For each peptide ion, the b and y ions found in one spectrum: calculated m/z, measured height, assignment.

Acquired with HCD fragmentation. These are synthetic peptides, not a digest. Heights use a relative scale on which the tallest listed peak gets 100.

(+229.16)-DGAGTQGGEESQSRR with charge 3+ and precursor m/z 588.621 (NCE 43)
166.114 , 4 "y2²⁺"
175.119 , 74 "y1"
209.630 , 6 "y3²⁺"
273.659 , 3 "y4²⁺"
317.175 , 37 "y5²⁺"
345.197 , 33 "b1"
381.696 , 32 "y6²⁺"
402.219 , 35 "b2"
418.252 , 5 "y3"
473.256 , 58 "b3"
474.728 , 8 "y8²⁺"
503.239 , 16 "y9²⁺"
530.277 , 100 "b4"
567.268 , 8 "y10²⁺"
617.792 , 5 "y11²⁺"
631.325 , 58 "b5"
633.343 , 9 "y5"
646.303 , 9 "y12²⁺"
681.821 , 8 "y13²⁺"
710.332 , 83 "y14²⁺"
759.383 , 15 "b6"
762.385 , 6 "y6"
795.371 , 18 "b14²⁺"
816.405 , 9 "b7"
873.426 , 16 "b8"
1002.469 , 7 "b9"
1005.471 , 8 "y9"
1131.512 , 4 "b10"

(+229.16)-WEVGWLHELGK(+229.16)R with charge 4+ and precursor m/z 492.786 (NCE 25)
175.119 , 4 "y1"
295.203 , 1 "y3²⁺"
323.533 , 23 "y6³⁺"
351.745 , 11 "y4²⁺"
361.228 , 14 "y7³⁺"
416.266 , 21 "y5²⁺"
423.254 , 11 "y8³⁺"
442.261 , 20 "y9³⁺"
475.284 , 10 "y10³⁺"
484.796 , 100 "y6²⁺"
541.338 , 54 "y7²⁺"
545.292 , 37 "b2"
569.306 , 4 "b7²⁺"
598.675 , 3 "b11³⁺"
633.827 , 4 "b8²⁺"
634.377 , 19 "y8²⁺"
644.361 , 14 "b3"
662.888 , 41 "y9²⁺"
690.369 , 1 "b9²⁺"
701.382 , 38 "b4"
712.422 , 3 "y10²⁺"
776.943 , 2 "y11²⁺"
887.461 , 23 "b5"
1000.545 , 9 "b6"

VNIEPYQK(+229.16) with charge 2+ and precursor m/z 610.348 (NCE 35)
214.119 , 100 "b2"
327.203 , 12 "b3"
376.276 , 32 "y1"
382.729 , 7 "y4²⁺"
456.245 , 1 "b4"
504.334 , 36 "y2"
667.398 , 24 "y3"
764.450 , 77 "y4"
893.493 , 7 "y5"
1006.577 , 2 "y6"

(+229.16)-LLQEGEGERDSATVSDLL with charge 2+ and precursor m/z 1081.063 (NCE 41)
245.186 , 6 "y2"
343.254 , 100 "b1"
456.338 , 49 "b2"
584.397 , 38 "b3"
621.338 , 6 "b9²⁺"
678.852 , 21 "b10²⁺"
713.440 , 25 "b4"
757.886 , 4 "b12²⁺"
770.461 , 12 "b5"
808.410 , 10 "b13²⁺"
857.944 , 6 "b14²⁺"
899.504 , 23 "b6"
901.460 , 4 "b15²⁺"
956.525 , 8 "b7"
958.974 , 28 "b16²⁺"
1076.558 , 3 "y10"
1085.568 , 11 "b8"
1262.622 , 6 "y12"
1448.686 , 4 "y14"

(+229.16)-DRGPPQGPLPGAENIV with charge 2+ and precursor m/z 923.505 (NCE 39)
118.086 , 3 "y1"
231.170 , 10 "y2"
345.197 , 32 "b1"
501.298 , 31 "b2"
517.783 , 76 "b8²⁺"
558.320 , 20 "b3"
574.325 , 100 "b9²⁺"
622.851 , 12 "b10²⁺"
651.362 , 78 "b11²⁺"
655.372 , 4 "b4"
686.880 , 41 "b12²⁺"
699.367 , 21 "y7"
751.402 , 56 "b13²⁺"
752.425 , 7 "b5"
808.423 , 78 "b14²⁺"
812.451 , 2 "y8"
864.965 , 6 "b15²⁺"
880.484 , 23 "b6"
909.504 , 9 "y9"
937.505 , 27 "b7"
1034.558 , 8 "b8"
1147.642 , 45 "b9"
1288.690 , 2 "y13"
1301.716 , 6 "b11"
1372.753 , 3 "b12"
1501.812 , 8 "y15"
1615.839 , 5 "b14"

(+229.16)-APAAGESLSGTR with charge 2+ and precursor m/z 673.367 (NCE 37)
175.119 , 20 "y1"
276.167 , 2 "y2"
301.207 , 100 "b1"
333.188 , 4 "y3"
398.260 , 3 "b2"
420.220 , 5 "y4"
469.297 , 9 "b3"
523.267 , 7 "y11²⁺"
533.304 , 3 "y5"
540.334 , 10 "b4"
597.356 , 6 "b5"
620.336 , 20 "y6"
726.398 , 12 "b6"
749.379 , 2 "y7"
806.400 , 9 "y8"
813.430 , 12 "b7"
877.437 , 11 "y9"
926.514 , 5 "b8"
948.474 , 8 "y10"
1013.547 , 4 "b9"
1045.527 , 79 "y11"
1070.568 , 2 "b10"

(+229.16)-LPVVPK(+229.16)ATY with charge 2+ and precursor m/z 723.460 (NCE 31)
343.254 , 100 "b1"
440.307 , 2 "b2"
539.375 , 8 "b3"
546.881 , 5 "b6²⁺"
552.337 , 7 "y8²⁺"
582.399 , 9 "b7²⁺"
632.923 , 10 "b8²⁺"
638.444 , 21 "b4"
711.424 , 1 "y4"
808.477 , 59 "y5"
907.545 , 10 "y6"
1006.613 , 3 "y7"
1103.666 , 84 "y8"

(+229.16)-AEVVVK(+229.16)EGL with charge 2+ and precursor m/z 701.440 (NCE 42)
301.207 , 41 "b1"
430.250 , 100 "b2"
529.318 , 92 "b3"
542.860 , 16 "b6²⁺"
607.381 , 16 "b7²⁺"
628.387 , 94 "b4"
635.892 , 7 "b8²⁺"
675.424 , 37 "y4"
727.455 , 42 "b5"
774.492 , 25 "y5"
873.561 , 16 "y6"
972.629 , 9 "y7"
1101.672 , 6 "y8"

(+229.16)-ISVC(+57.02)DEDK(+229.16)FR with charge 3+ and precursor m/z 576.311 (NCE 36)
175.119 , 31 "y1"
322.187 , 5 "y2"
340.226 , 78 "y3²⁺"
343.254 , 24 "b1"
397.740 , 22 "y4²⁺"
430.286 , 25 "b2"
462.261 , 100 "y5²⁺"
519.775 , 3 "y6²⁺"
529.355 , 26 "b3"
599.790 , 6 "y7²⁺"
649.324 , 5 "y8²⁺"
679.445 , 8 "y3"
689.385 , 12 "b4"
692.840 , 41 "y9²⁺"
703.374 , 22 "b8²⁺"
776.908 , 23 "b9²⁺"
794.472 , 2 "y4"
804.412 , 54 "b5"
923.515 , 3 "y5"
933.455 , 7 "b6"
1038.542 , 4 "y6"
1048.482 , 28 "b7"
1198.572 , 7 "y7"
1297.641 , 2 "y8"
1384.673 , 5 "y9"

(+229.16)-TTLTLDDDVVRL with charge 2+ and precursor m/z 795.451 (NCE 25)
288.203 , 7 "y2"
331.218 , 30 "b1"
387.271 , 6 "y3"
432.266 , 14 "b2"
486.340 , 100 "y4"
545.350 , 19 "b3"
601.367 , 75 "y5"
646.397 , 14 "b4"
716.394 , 88 "y6"
729.904 , 62 "b11²⁺"
759.481 , 11 "b5"
831.421 , 10 "y7"
874.508 , 65 "b6"
989.535 , 46 "b7"
1045.552 , 14 "y9"
1104.562 , 57 "b8"
1259.684 , 16 "y11"
1302.699 , 6 "b10"

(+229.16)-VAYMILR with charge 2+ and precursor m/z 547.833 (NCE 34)
175.119 , 90 "y1"
288.203 , 3 "y2"
329.239 , 31 "b1"
400.276 , 17 "b2"
401.287 , 2 "y3"
532.328 , 3 "y4"
563.339 , 49 "b3"
694.380 , 100 "b4"
695.391 , 34 "y5"
766.428 , 55 "y6"
807.464 , 77 "b5"
920.548 , 30 "b6"

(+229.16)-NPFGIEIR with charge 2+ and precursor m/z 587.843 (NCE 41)
175.119 , 73 "y1"
288.203 , 100 "y2"
344.213 , 85 "b1"
416.240 , 3 "y7²⁺"
417.246 , 5 "y3"
441.266 , 9 "b2"
530.330 , 3 "y4"
587.351 , 13 "y5"
588.334 , 45 "b3"
645.356 , 70 "b4"
734.420 , 10 "y6"
758.440 , 25 "b5"
831.472 , 53 "y7"
887.482 , 28 "b6"

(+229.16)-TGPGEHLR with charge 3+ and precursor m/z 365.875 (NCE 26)
175.119 , 19 "y1"
213.135 , 54 "y3²⁺"
277.656 , 3 "y4²⁺"
288.203 , 37 "y2"
331.218 , 6 "b1"
354.693 , 13 "y6²⁺"
383.204 , 5 "y7²⁺"
388.239 , 100 "b2"
404.711 , 10 "b6²⁺"
425.262 , 51 "y3"
542.314 , 42 "b4"
554.305 , 16 "y4"
611.326 , 42 "y5"
671.356 , 31 "b5"
708.379 , 1 "y6"
765.400 , 3 "y7"